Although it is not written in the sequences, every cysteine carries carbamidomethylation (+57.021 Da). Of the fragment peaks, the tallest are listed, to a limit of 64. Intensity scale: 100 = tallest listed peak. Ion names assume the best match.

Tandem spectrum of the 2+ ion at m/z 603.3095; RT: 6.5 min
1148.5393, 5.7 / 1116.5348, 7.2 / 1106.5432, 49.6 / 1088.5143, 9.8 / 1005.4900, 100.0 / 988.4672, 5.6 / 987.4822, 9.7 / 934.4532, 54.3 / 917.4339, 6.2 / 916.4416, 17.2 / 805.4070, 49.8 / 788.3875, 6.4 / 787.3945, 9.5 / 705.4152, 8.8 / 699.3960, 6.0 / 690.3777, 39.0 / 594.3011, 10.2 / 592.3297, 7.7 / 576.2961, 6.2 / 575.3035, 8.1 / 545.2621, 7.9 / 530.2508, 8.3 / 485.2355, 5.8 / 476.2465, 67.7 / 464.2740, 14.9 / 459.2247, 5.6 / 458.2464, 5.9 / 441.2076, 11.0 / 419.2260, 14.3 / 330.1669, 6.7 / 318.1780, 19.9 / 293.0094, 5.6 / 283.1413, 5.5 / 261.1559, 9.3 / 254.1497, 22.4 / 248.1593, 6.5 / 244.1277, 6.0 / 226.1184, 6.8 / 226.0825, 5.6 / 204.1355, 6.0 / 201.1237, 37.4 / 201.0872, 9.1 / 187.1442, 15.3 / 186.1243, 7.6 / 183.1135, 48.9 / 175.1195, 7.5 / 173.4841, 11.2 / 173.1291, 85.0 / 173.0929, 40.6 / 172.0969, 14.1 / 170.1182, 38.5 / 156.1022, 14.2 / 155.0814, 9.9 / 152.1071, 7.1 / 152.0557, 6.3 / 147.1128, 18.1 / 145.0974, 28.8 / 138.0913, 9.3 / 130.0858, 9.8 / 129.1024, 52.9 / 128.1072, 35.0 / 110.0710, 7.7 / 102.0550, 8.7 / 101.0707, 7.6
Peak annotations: 147.1128 y1 +K, 261.1559 y2 +N, 318.1780 y3 +G, 419.2260 y4 +T, 476.2465 y5 +G, 690.3777 y6 +K[hydroxyisobutyryl], 805.4070 y7 +D, 934.4532 y8 +E, 1005.4900 y9 +A, 1106.5432 y10 +T, 201.1237 b2 +VT, 787.3945 b7, 530.2508 b10²⁺ +TGN, 129.1024 y1-H2O, 130.0858 y1-NH3, 244.1277 y2-NH3, 459.2247 y5-NH3, 788.3875 y7-NH3, 916.4416 y8-H2O, 917.4339 y8-NH3, 987.4822 y9-H2O, 988.4672 y9-NH3, 1088.5143 y10-H2O, 545.2621 y10-NH3²⁺, 183.1135 b2-H2O, 254.1497 b3-H2O, 173.1291 a2, 594.3011 parent-H2O²⁺, 145.0974 internal-TA-CO, 155.0814 internal-TA-H2O, 173.0929 internal-TA, 201.0872 internal-AE, 330.1669 internal-DK[hydroxyisobutyryl], 102.0550 immonium E
Ranked matches:
#1 VTAEDK[hydroxyisobutyryl]GTGNK 0.90
Modifications: hydroxyisobutyrylation on K6
Chemical formula: C49H84N14O21
Calculated monoisotopic mass: 1204.5935 Da
Error: +9.0 ppm
Matched intensity: 74%
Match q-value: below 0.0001
Protein match: Endoplasmic reticulum chaperone BiP (Hspa5, P20029)
Precursor neutral mass: 1204.604 Da
Residues the ladder does not order: none

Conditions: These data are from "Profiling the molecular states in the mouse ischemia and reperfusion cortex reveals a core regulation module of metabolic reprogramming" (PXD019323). The sample derives from Mus musculus. Brain tissue lysed in 8 M urea, reduced, alkylated, trypsin digested; lactylpeptides enriched with pan anti-lactyllysine antibody beads; nanoLC (EASY-nLC 1000, 15 cm C18) on Q Exactive Plus, DDA top 12. enzyme=trypsin. Precursors were fragmented using HCD; instrument: Q Exactive Plus.